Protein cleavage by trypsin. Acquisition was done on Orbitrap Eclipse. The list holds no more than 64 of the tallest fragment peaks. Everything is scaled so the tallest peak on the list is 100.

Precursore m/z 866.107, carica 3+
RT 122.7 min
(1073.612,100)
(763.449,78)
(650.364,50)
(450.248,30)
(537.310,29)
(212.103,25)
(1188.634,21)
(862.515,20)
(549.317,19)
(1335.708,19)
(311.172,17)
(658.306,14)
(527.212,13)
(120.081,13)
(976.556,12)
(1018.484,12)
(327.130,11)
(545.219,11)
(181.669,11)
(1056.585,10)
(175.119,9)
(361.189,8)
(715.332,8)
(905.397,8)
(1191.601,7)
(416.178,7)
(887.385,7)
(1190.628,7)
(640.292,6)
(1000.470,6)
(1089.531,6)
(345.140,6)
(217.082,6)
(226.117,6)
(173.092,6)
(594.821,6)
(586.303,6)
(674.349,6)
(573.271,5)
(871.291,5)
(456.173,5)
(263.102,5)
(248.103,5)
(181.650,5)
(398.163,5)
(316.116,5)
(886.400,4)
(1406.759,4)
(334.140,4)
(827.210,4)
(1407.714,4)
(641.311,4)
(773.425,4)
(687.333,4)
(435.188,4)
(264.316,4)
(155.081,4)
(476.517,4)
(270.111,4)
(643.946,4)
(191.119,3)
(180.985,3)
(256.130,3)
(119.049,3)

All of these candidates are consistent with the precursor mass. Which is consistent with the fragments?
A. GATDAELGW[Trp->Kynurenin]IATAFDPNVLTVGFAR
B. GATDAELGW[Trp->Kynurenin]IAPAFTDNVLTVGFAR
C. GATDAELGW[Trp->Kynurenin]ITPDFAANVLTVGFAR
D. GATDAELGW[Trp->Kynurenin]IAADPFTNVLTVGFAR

A, sequence GATDAELGW[Trp->Kynurenin]IATAFDPNVLTVGFAR. b and y ions matched: 21 for A, 15 for B, 14 for C and 15 for D.

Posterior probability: 90%
Labelled peaks:
120.081	immonium F
155.081	int AT-H2O
173.092	int AT
175.119	y1
212.103	b3-H2O
217.082	int TD
248.103	int GW[Trp->Kynurenin]
263.102	int FD
311.172	int PNV
316.116	int DAE
327.130	b4-H2O
334.140	int AFD
345.140	b4
361.189	int LGW[Trp->Kynurenin]
398.163	b5-H2O
416.178	b5
435.188	int TAFD
450.248	y4
527.212	b6-H2O
537.310	y10^2
545.219	b6
549.317	y5
586.303	y11-NH3^2
594.821	y11^2
640.292	b7-H2O
650.364	y6
658.306	b7
687.333	a8
715.332	b8
763.449	y7
862.515	y8
887.385	b9-H2O
905.397	b9
976.556	y9
1000.470	b10-H2O
1018.484	b10
1056.585	y10-NH3
1073.612	y10
1089.531	b11
1188.634	y11
1335.708	y12
1406.759	y13